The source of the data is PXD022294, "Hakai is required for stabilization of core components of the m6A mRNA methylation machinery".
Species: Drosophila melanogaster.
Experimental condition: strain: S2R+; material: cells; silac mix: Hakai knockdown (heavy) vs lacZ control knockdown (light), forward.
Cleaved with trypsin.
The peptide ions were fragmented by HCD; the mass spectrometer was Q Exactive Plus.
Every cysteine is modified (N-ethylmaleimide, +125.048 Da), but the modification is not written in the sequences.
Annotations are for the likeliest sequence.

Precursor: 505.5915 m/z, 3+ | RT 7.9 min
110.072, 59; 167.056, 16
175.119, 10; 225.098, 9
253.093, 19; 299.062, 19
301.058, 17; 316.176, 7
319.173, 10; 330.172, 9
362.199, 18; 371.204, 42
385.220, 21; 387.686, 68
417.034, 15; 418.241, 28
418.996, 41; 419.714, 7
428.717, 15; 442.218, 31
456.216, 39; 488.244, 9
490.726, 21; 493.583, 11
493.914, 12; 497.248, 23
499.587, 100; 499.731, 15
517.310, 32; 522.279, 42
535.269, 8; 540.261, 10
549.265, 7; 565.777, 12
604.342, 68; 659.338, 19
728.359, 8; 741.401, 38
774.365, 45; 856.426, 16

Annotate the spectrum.
175.119,y1
319.173,y3
418.241,y4
517.310,y5
604.342,y6
741.401,y7
371.204,y7 2+
856.426,y8
428.717,y8 2+
497.248,y9 2+
565.777,y10 2+
385.220,b3
522.279,b4
659.338,b5
330.172,b5 2+
774.365,b6
387.686,b6 2+
456.216,b7 2+
499.731,b8 2+
549.265,b9 2+
362.199,y7-H2O 2+
419.714,y8-H2O 2+
488.244,y9-H2O 2+
490.726,b8-H2O 2+
540.261,b9-H2O 2+
499.587,parent-H2O 3+
225.098,int HS
253.093,int HD
110.072,imm(H)

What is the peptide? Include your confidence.
RVEHHDHSVVSGR
Certainty: 99%

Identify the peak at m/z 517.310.
m/z 517.310: y5, the last 5 residues (VVSGR), charge 1+.